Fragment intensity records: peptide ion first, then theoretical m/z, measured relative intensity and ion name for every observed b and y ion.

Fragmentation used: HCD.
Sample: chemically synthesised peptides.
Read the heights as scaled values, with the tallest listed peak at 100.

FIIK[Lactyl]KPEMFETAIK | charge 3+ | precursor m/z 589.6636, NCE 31
147.113 44 y1
166.121 1 y3^2
260.197 12 y2
331.234 3 y3
374.244 3 b3
400.257 3 b6^2
432.282 12 y4
530.299 5 b8^2
533.268 9 y9^2
561.324 12 y5
597.315 10 y10^2
697.373 17 y11^2
708.393 6 y6
718.878 2 b11^2
753.915 44 y12^2
810.457 14 y13^2
839.433 4 y7
928.550 1 b7
968.476 4 y8
1065.529 100 y9
1193.623 21 y10
1393.740 1 y11

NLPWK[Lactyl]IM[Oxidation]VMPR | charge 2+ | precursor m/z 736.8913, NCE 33
175.119 51 y1
228.134 59 b2
272.172 46 y2
325.187 20 b3
403.212 33 y3
481.762 8 y7^2
502.281 23 y4
574.801 18 y8^2
623.328 100 y9^2
649.316 43 y5
711.382 6 b5
762.400 82 y6
962.516 98 y7
1148.595 48 y8
1245.648 89 y9

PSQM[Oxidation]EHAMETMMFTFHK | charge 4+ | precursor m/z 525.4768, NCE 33
147.113 41 y1
185.092 26 b2
266.648 4 y4^2
284.172 51 y2
313.151 18 b3
340.182 10 y5^2
363.647 33 b6^2
399.166 63 b7^2
405.702 4 y6^2
431.240 36 y3
464.686 36 b8^2
529.208 76 b9^2
532.288 60 y4
579.731 100 b10^2
589.229 9 b5
679.356 88 y5
726.288 11 b6
797.325 14 b7
810.397 54 y6
928.365 5 b8
941.437 6 y7
1042.485 5 y8
1057.408 8 b9
1158.455 11 b10
1289.496 7 b11

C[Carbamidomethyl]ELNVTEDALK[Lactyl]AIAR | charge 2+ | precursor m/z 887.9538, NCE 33
175.119 100 y1
246.156 14 y2
430.277 22 y4
630.393 24 y5
814.515 28 y7
929.541 22 y8
1058.584 22 y9
1159.632 93 y10
1258.700 26 y11
1372.743 55 y12

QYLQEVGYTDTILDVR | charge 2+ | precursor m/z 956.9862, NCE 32
175.119 31 y1
274.187 100 y2
292.129 30 b2
389.214 7 y3
405.213 43 b3
502.298 5 y4
533.272 11 b4
615.382 4 y5
626.333 2 y11^2
662.314 8 b5
716.430 18 y6
761.383 3 b6
811.425 2 y14^2
831.457 10 y7
932.505 25 y8
981.468 2 b8
1095.568 13 y9
1152.589 99 y10
1251.658 38 y11
1298.590 1 b11
1380.701 22 y12
1508.759 9 y13
1621.843 19 y14

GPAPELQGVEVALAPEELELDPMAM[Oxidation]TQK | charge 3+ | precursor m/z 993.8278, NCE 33
147.113 5 y1
155.081 4 b2
226.119 5 b3
275.171 5 y2
323.171 2 b4
376.219 15 y3
411.696 6 y7^2
452.214 6 b5
523.254 15 y4
565.298 8 b6
594.292 16 y5
693.357 11 b7
725.332 5 y6
750.378 4 b8
822.385 100 y7
824.384 18 y14^2
849.446 12 b9
937.412 35 y8
978.489 38 b10
1050.496 25 y9
1077.557 21 b11
1115.553 11 y20^2
1148.595 35 b12
1179.538 16 y10
1261.679 13 b13
1292.622 7 y11
1332.716 29 b14
1421.665 4 y12
1550.708 1 y13
1647.760 11 y14

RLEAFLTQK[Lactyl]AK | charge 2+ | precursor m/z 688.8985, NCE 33
147.113 100 y1
218.150 50 y2
399.235 12 b3
416.240 5 b7^2
418.266 37 y3
454.266 12 y7^2
470.272 7 b4
546.325 4 y4
580.327 28 b9^2
617.341 19 b5
647.372 16 y5
730.425 39 b6
760.456 6 y6
831.472 28 b7
907.525 4 y7
959.531 91 b8
978.562 11 y8
1159.647 49 b9
1230.684 42 b10

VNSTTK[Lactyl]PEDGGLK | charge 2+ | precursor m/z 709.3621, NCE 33
147.113 9 y1
214.119 20 b2
260.197 1 y2
301.151 7 b3
317.218 2 y3
374.240 15 y4
458.243 4 y8^2
489.267 9 y5
508.767 1 y9^2
551.257 2 b10^2
559.290 1 y10^2
618.309 2 y6
715.362 100 y7
915.478 21 y8
1016.526 23 y9
1044.484 2 b9
1117.573 14 y10
1204.606 21 y11
1318.649 4 y12

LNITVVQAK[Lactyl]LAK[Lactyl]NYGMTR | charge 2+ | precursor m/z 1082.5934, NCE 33
175.119 57 y1
228.134 100 b2
442.266 26 b4
464.229 19 y4
741.335 23 y6
941.451 33 y7
1012.488 59 y8
1125.572 75 y9
1325.688 40 y10
1396.725 77 y11
1524.784 48 y12
1623.852 50 y13